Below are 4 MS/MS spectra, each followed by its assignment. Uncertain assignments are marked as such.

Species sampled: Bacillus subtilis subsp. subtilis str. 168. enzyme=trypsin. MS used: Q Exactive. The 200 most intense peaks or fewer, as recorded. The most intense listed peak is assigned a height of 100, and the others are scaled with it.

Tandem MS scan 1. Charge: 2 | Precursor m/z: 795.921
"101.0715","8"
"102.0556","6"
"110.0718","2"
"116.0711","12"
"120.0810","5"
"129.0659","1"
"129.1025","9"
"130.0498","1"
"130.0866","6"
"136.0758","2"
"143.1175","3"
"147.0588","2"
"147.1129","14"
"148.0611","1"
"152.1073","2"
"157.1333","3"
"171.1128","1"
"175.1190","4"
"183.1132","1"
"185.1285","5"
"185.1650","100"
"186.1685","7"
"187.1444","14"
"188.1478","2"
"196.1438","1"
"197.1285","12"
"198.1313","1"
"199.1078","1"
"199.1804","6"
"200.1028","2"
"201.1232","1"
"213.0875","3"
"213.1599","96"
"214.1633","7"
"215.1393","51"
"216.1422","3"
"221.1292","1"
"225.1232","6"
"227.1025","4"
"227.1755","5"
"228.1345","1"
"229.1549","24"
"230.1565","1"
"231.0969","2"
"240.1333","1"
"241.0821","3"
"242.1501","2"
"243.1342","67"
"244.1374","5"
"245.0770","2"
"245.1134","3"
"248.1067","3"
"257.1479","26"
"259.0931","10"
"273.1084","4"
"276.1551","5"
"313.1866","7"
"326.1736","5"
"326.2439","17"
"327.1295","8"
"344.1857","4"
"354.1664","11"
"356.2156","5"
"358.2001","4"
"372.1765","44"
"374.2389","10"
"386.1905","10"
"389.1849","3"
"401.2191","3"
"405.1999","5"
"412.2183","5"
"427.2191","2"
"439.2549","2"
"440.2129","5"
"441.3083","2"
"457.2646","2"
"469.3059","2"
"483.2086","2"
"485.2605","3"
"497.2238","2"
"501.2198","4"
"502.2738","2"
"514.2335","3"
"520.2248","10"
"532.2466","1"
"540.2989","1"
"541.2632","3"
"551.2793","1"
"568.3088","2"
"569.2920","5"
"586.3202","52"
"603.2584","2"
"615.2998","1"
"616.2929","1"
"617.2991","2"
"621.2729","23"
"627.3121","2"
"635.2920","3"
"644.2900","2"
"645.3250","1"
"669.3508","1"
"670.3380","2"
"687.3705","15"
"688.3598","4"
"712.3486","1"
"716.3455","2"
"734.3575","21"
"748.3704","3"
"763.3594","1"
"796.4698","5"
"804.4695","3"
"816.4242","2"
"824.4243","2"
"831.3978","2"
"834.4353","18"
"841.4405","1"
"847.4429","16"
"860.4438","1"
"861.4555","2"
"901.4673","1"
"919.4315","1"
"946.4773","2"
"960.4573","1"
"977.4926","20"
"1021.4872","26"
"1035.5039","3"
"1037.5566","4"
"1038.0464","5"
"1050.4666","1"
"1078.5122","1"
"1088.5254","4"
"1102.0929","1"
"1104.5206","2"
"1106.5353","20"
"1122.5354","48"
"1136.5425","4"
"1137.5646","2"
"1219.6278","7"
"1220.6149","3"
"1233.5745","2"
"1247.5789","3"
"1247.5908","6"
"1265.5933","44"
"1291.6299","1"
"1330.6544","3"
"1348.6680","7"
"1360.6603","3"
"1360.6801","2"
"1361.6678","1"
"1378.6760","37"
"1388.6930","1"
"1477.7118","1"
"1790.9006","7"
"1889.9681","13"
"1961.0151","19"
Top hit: VIIE[+14.0157]TC[+71.0371]LLTDEEK
Match confidence: 40%
Labelled peaks:
ion	m/z
E immonium	102.0556
y1-H2O	129.1025
y1-NH3	130.0866
y1	147.1129
a2	185.1650
a2 iso1	186.1685
internal LT-CO	187.1444
internal LT-CO iso1	188.1478
internal LT-H2O	197.1285
internal LT-H2O iso1	198.1313
internal II-CO	199.1804
b2	213.1599
b2 iso1	214.1633
internal LT	215.1393
internal LT iso1	216.1422
internal E[+14.0157]T-H2O	227.1025
internal II	227.1755
internal IE[+14.0157]-CO	229.1549
internal IE[+14.0157]-CO iso1	230.1565
internal EE-CO	231.0969
internal EE-H2O	241.0821
internal DE	245.0770
internal E[+14.0157]T	245.1134
internal IE[+14.0157]	257.1479
internal EE	259.0931
y2	276.1551
b3	326.2439
internal IE[+14.0157]T	358.2001
internal TC[+71.0371]L	389.1849
internal C[+71.0371]LL	401.2191
y3	405.1999
a4	441.3083
b4	469.3059
y4	520.2248
internal IE[+14.0157]TC[+71.0371]	532.2466
y5-H2O	603.2584
y5	621.2729
y6-H2O	716.3455
y6	734.3575
y7	847.4429
y8	1021.4872
y9-H2O	1104.5206
y9	1122.5354
y10-H2O	1247.5789
y10	1265.5933
y11-H2O	1360.6603
y11-H2O iso1	1361.6678
y11	1378.6760

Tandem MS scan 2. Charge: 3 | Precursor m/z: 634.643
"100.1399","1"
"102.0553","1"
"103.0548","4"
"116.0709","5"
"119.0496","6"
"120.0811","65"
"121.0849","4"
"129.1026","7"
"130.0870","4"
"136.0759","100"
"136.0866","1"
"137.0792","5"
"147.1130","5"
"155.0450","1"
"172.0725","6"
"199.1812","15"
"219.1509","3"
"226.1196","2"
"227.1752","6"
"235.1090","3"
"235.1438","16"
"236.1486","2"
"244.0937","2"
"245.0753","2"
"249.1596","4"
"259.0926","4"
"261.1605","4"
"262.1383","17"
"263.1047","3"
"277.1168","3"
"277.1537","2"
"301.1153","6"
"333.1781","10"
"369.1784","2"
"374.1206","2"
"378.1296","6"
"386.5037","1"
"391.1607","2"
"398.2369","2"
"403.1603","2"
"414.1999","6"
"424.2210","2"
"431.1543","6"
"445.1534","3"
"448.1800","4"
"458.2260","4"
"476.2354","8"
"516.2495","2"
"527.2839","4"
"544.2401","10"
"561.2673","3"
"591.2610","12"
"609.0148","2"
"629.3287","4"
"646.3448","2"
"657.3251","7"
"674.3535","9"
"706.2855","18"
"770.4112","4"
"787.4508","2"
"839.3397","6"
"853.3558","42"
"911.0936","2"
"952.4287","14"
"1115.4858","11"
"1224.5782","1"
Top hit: IIGNEFIYVFDDE(+14.02)ADK
Match confidence: 90%
Modified residues: methylation on E13 | Theoretical neutral mass: 1900.9095 Da | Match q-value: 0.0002 | Organism: Bacillus subtilis
Labelled peaks:
ion	m/z
E immonium	102.0553
F immonium	120.0811
F immonium iso1	121.0849
y1-H2O	129.1026
y1-NH3	130.0870
Y immonium	136.0759
Y immonium iso1	137.0792
y1	147.1130
internal GN	172.0725
a2	199.1812
b2	227.1752
internal FD-CO	235.1090
internal NE	244.0937
internal IY-CO	249.1596
internal DE(+14.02)	259.0926
internal FI	261.1605
y2	262.1383
internal FD	263.1047
internal EF	277.1168
internal IY	277.1537
internal GNE	301.1153
y3	333.1781
internal DDE(+14.02)	374.1206
internal FDD	378.1296
internal NEF	391.1607
b4	398.2369
internal IGNE	414.1999
internal FIY	424.2210
internal DDE(+14.02)A	445.1534
internal GNEF	448.1800
y4-H2O	458.2260
y4	476.2354
b5	527.2839
y5	591.2610
b6-NH3	657.3251
b6	674.3535
y6	706.2855
b7-NH3	770.4112
y7	853.3558
y8	952.4287
y9	1115.4858

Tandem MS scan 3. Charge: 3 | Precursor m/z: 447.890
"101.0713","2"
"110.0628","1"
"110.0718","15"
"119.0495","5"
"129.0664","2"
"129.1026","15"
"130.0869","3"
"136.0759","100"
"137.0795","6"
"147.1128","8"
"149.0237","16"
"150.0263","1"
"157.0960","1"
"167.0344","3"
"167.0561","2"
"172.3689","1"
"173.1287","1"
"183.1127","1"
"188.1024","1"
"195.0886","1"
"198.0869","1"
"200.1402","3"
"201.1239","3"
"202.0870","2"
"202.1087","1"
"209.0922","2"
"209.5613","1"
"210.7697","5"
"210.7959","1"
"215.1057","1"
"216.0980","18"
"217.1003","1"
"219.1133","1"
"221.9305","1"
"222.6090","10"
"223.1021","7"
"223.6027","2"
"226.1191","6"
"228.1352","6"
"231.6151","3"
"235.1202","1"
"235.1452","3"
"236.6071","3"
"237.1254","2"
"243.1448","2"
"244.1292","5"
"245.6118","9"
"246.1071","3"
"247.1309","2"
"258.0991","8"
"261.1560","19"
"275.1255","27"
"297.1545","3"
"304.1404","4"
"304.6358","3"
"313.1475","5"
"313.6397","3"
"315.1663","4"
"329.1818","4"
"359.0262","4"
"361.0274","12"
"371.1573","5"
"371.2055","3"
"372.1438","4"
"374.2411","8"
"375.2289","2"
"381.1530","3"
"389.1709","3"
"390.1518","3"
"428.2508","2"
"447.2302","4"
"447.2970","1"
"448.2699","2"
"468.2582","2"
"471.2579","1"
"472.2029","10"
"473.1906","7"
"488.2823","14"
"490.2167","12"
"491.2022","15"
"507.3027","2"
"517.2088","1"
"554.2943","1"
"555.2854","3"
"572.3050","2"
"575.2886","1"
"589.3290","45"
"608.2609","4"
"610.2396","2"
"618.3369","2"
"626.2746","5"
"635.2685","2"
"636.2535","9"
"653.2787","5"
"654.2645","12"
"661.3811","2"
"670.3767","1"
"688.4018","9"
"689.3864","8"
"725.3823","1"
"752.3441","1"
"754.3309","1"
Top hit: HHN(+0.98)TYVTNLNK
Match confidence: 70%
Labelled peaks:
ion	m/z
H immonium	110.0718
y1-H2O	129.1026
y1-NH3	130.0869
Y immonium	136.0759
Y immonium iso1	137.0795
y1	147.1128
internal VT-CO	173.1287
internal VT-H2O	183.1127
internal TN-CO	188.1024
internal TN-H2O	198.0869
internal NL-CO	200.1402
internal VT	201.1239
internal TN	216.0980
internal TN iso1	217.1003
internal NL	228.1352
y2-H2O	243.1448
y2-NH3	244.1292
b4²⁺	246.1071
a2	247.1309
y2	261.1560
b2	275.1255
internal VTN-H2O	297.1545
internal VTN	315.1663
internal TNL	329.1818
b3-H2O	372.1438
y3	374.2411
b3	390.1518
internal VTNL	428.2508
y4-NH3	471.2579
b4-H2O	473.1906
y4	488.2823
b4	491.2022
internal HN(+0.98)TY	517.2088
y5-NH3	572.3050
y5	589.3290
b5-H2O	636.2535
b5	654.2645
y6	688.4018

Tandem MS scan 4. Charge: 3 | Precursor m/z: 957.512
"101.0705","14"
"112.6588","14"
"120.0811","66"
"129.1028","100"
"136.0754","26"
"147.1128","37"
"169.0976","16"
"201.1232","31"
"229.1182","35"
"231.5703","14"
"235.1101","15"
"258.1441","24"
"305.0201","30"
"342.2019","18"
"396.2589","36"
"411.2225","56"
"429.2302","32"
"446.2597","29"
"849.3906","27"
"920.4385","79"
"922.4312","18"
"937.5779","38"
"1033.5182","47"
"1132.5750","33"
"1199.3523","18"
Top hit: IDLSLKPGLPAFQDTAAVLAE(+14.02)EMAVEK
Match confidence: 20%
Also possible: IDLSLKPGLPAFQDTAAVLAEE(+14.02)MAVEK - 20%
Same sequence; the site is what is uncertain.
Labelled peaks (best match):
ion	m/z
Q immonium	101.0705
F immonium	120.0811
y1-H2O	129.1028
y1	147.1128
internal PA	169.0976
a2	201.1232
b2	229.1182
y2-H2O	258.1441
b3	342.2019
internal LKPG	396.2589
b4-H2O	411.2225
b4	429.2302
y4	446.2597
y7	849.3906
y8	920.4385
b9	937.5779
y9	1033.5182
y10	1132.5750